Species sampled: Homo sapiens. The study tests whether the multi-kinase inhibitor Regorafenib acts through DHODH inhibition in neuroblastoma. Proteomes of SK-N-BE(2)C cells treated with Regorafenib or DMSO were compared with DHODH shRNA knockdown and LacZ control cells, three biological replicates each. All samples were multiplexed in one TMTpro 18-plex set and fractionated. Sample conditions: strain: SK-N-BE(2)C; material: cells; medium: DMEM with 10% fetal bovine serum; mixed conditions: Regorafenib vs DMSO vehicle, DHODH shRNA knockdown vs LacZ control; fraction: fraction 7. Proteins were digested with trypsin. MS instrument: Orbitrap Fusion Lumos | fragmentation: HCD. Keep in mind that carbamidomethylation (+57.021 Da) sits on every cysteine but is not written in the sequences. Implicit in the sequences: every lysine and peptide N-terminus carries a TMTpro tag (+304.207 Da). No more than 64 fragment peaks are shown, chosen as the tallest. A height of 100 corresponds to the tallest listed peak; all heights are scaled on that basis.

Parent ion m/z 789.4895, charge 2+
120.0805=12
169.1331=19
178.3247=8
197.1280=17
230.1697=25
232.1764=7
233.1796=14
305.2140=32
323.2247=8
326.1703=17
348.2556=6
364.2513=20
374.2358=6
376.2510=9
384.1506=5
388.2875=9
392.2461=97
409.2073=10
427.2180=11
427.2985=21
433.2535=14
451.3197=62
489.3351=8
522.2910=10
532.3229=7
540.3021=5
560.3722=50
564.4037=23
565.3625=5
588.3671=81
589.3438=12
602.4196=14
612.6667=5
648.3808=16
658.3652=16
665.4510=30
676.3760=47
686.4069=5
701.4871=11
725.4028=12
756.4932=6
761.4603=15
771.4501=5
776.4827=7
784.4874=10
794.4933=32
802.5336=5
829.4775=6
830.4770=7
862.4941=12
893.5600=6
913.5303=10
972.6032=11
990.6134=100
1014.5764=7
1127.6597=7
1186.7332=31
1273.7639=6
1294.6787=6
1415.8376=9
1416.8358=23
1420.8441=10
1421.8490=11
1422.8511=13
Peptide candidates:
1. SPVPVETLK (99%)
Modified residues: only the fixed ones
Formula: C60[13C]14H126N12[15N]4O20
Monoisotopic mass: 1576.9685 Da
Precursor mass error: -2.6 ppm
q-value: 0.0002
Protein: Leucine-rich repeat flightless-interacting protein 1 (LRRFIP1, Q32MZ4)
Residues: 581-589
Fragment assignments:
ion	m/z
internal-PV-CO	169.1331
internal-PV	197.1280
intact tag	305.2140
internal-PVE	326.1703
a1	364.2513
b1	392.2461
internal-PVET	427.2180
y1	451.3197
internal-PVPVE	522.2910
internal-PVETL	540.3021
a3	560.3722
y2	564.4037
b3	588.3671
y3	665.4510
a5	756.4932
y4-H2O	776.4827
b5	784.4874
y4	794.4933
y5	893.5600
b6	913.5303
y6-H2O	972.6032
y6	990.6134
b7	1014.5764
b8	1127.6597
y8	1186.7332